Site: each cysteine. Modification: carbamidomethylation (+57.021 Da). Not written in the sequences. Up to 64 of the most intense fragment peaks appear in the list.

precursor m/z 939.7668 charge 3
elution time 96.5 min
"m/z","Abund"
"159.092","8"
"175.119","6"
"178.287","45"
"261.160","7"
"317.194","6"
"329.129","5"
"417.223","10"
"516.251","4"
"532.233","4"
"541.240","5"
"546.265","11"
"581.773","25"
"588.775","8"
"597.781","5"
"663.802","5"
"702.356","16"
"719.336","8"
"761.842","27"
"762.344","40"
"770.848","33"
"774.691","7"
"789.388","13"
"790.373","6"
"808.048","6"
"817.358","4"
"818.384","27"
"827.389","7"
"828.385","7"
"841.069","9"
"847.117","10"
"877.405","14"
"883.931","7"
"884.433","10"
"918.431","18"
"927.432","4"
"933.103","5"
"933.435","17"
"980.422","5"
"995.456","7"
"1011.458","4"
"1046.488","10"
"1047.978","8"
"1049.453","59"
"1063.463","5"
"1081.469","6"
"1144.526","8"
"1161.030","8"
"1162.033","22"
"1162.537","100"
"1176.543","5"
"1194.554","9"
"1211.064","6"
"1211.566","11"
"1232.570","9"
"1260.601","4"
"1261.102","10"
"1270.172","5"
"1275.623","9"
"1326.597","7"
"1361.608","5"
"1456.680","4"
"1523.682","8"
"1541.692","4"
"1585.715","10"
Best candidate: LFMMFASPADMTLEWQESGVEGANR
Certainty: probable
Theoretical neutral mass: 2816.2608 Da
Mass error: +6.3 ppm
Cleavages seen: 11 of 24
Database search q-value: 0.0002
Species: Escherichia coli
Residues the ladder does not order: L1-F2, M3-S7, P8-L13, G19-V20, G22-N24
Assigned peaks:
immonium W 159.092
y1 175.119
b2 261.160
y4 417.223
y5 546.265
y7 702.356
y8 789.388
b7 828.385
y9 918.431
y18^2 995.456
y10 1046.488
y11 1232.570
y12 1361.608
b13 1456.680
b14 1585.715

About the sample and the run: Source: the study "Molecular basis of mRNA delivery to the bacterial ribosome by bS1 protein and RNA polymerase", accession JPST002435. The origin of the sample is Escherichia coli. Recorded for this sample: fraction: peptide SEC fraction 7. The sample was digested using trypsin. Recorded with HCD fragmentation (instrument: Orbitrap Fusion Lumos).